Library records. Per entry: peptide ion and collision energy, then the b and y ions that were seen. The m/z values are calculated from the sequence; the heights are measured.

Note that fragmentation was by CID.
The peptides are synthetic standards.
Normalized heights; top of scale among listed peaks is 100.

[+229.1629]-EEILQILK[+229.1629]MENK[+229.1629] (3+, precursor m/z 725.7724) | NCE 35
```text
(359.213 24.6%) <b1>
(376.276 40.4%) <y1>
(488.255 59.7%) <b2>
(490.319 47.4%) <y2>
(554.333 38.6%) <y5++>
(601.339 50.9%) <b3>
(610.875 50.9%) <y6++>
(619.361 40.4%) <y3>
(667.418 35.1%) <y7++>
(713.458 71.9%) <b8++>
(714.424 38.6%) <b4>
(731.447 15.8%) <y8++>
(750.402 64.9%) <y4>
(778.978 43.8%) <b9++>
(787.989 50.9%) <y9++>
(842.482 57.9%) <b5>
(843.499 100.0%) <b10++>
(844.531 77.2%) <y10++>
(900.521 28.1%) <b11++>
(909.052 64.9%) <y11++>
(955.566 40.4%) <b6>
(1068.650 22.8%) <b7>
(1107.660 21.1%) <y5>
(1220.744 15.8%) <y6>
(1333.828 3.5%) <y7>
(1425.908 1.8%) <b8>
(1461.886 1.8%) <y8>
```

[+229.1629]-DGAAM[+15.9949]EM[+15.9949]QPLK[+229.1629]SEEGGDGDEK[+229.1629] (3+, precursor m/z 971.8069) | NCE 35
```text
(345.197 45.5%) <b1>
(376.276 9.1%) <y1>
(505.318 45.5%) <y2>
(677.367 81.8%) <y4>
(831.933 18.2%) <b11++>
(906.437 36.4%) <y7>
(909.978 27.3%) <y13++>
(939.971 45.5%) <b13++>
(1004.492 18.2%) <b14++>
(1035.479 9.1%) <y8>
(1047.525 9.1%) <y15++>
(1095.465 9.1%) <b8>
(1119.027 81.8%) <b17++>
(1205.051 36.4%) <b19++>
(1221.082 36.4%) <y18++>
(1251.554 18.2%) <y10>
(1269.572 9.1%) <b20++>
(1285.112 100.0%) <y20++>
```

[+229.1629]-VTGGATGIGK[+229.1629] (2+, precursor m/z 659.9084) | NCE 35
```text
(329.239 42.8%) <b1>
(376.276 57.1%) <y1>
(416.758 3.6%) <y7++>
(430.286 21.4%) <b2>
(433.297 60.7%) <y2>
(487.308 17.9%) <b3>
(544.329 17.9%) <b4>
(546.381 25.0%) <y3>
(603.403 42.8%) <y4>
(615.366 42.8%) <b5>
(704.450 35.7%) <y5>
(716.414 25.0%) <b6>
(773.435 32.2%) <b7>
(775.488 14.3%) <y6>
(832.509 21.4%) <y7>
(886.520 32.2%) <b8>
(889.530 42.8%) <y8>
(943.541 25.0%) <b9>
(990.578 100.0%) <y9>
```

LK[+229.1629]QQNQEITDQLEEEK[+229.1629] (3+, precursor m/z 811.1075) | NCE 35
```text
(376.276 22.0%) <y1>
(471.349 6.0%) <b2>
(485.288 4.0%) <b6++>
(502.777 2.0%) <y6++>
(505.318 20.0%) <y2>
(549.809 9.0%) <b7++>
(599.408 4.0%) <b3>
(606.351 14.0%) <b8++>
(610.814 4.0%) <y8++>
(634.361 29.0%) <y3>
(656.875 10.0%) <b9++>
(667.356 4.0%) <y9++>
(714.388 15.0%) <b10++>
(727.466 8.0%) <b4>
(731.877 5.0%) <y10++>
(763.404 52.0%) <y4>
(778.418 100.0%) <b11++>
(795.907 5.0%) <y11++>
(834.960 39.0%) <b12++>
(841.509 5.0%) <b5>
(852.928 2.0%) <y12++>
(876.488 17.0%) <y5>
(899.481 30.0%) <b13++>
(916.957 3.0%) <y13++>
(964.002 16.0%) <b14++>
(969.568 4.0%) <b6>
(980.987 3.0%) <y14++>
(1004.546 6.0%) <y6>
(1028.523 30.0%) <b15++>
(1098.610 6.0%) <b7>
(1119.573 9.0%) <y7>
(1211.695 6.0%) <b8>
(1220.621 16.0%) <y8>
(1312.742 2.0%) <b9>
(1333.705 4.0%) <y9>
(1427.769 2.0%) <b10>
(1462.747 2.0%) <y10>
```

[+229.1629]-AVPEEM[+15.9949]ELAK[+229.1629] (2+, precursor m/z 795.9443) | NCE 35
```text
(301.207 44.0%) <b1>
(376.276 48.0%) <y1>
(400.276 82.0%) <b2>
(447.313 11.0%) <y2>
(497.328 3.0%) <b3>
(547.784 18.0%) <y7++>
(560.397 13.0%) <y3>
(596.310 6.0%) <y8++>
(626.371 19.0%) <b4>
(645.844 9.0%) <y9++>
(689.440 10.0%) <y4>
(755.414 42.0%) <b5>
(836.475 13.0%) <y5>
(902.449 11.0%) <b6>
(965.518 5.0%) <y6>
(1031.492 8.0%) <b7>
(1094.560 1.0%) <y7>
(1144.576 10.0%) <b8>
(1191.613 100.0%) <y8>
(1215.613 21.0%) <b9>
(1290.681 8.0%) <y9>
```

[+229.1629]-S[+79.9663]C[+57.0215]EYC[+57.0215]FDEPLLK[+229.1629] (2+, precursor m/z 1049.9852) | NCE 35
```text
(376.276 34.0%) <y1>
(397.169 7.0%) <b1>
(489.360 19.0%) <y2>
(557.199 2.0%) <b2>
(602.444 6.0%) <y3>
(686.242 14.0%) <b3>
(699.497 81.0%) <y4>
(707.368 2.0%) <y9++>
(771.889 2.0%) <y10++>
(828.539 100.0%) <y5>
(849.305 19.0%) <b4>
(851.905 1.0%) <y11++>
(943.566 20.0%) <y6>
(1009.336 17.0%) <b5>
(1090.635 18.0%) <y7>
(1156.404 9.0%) <b6>
(1250.665 24.0%) <y8>
(1271.431 76.0%) <b7>
(1400.474 32.0%) <b8>
(1413.729 20.0%) <y9>
(1542.771 5.0%) <y10>
(1610.611 5.0%) <b10>
(1702.802 11.0%) <y11>
(1723.695 13.0%) <b11>
```

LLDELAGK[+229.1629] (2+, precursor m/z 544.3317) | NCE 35
```text
(227.175 3.0%) <b2>
(342.202 6.0%) <b3>
(373.734 1.0%) <y5++>
(376.276 19.0%) <y1>
(431.248 5.0%) <y6++>
(433.297 100.0%) <y2>
(471.245 17.0%) <b4>
(487.790 1.0%) <y7++>
(504.334 71.0%) <y3>
(584.329 35.0%) <b5>
(617.418 15.0%) <y4>
(655.366 60.0%) <b6>
(712.388 8.0%) <b7>
(746.461 4.0%) <y5>
(861.488 8.0%) <y6>
```

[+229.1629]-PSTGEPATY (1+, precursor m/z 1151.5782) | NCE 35
```text
(414.255 5.0%) <b2>
(451.219 1.0%) <y4>
(515.303 9.0%) <b3>
(572.324 13.0%) <b4>
(701.367 100.0%) <b5>
(798.419 7.0%) <b6>
(869.457 21.0%) <b7>
(970.504 25.0%) <b8>
```

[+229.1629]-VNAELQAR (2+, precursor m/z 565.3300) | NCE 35
```text
(175.119 9.0%) <y1>
(246.156 8.0%) <y2>
(329.239 20.0%) <b1>
(374.215 3.0%) <y3>
(443.282 15.0%) <b2>
(487.299 65.0%) <y4>
(514.319 17.0%) <b3>
(616.341 10.0%) <y5>
(643.361 100.0%) <b4>
(687.378 12.0%) <y6>
(756.445 31.0%) <b5>
(801.421 48.0%) <y7>
(884.504 30.0%) <b6>
(955.541 20.0%) <b7>
```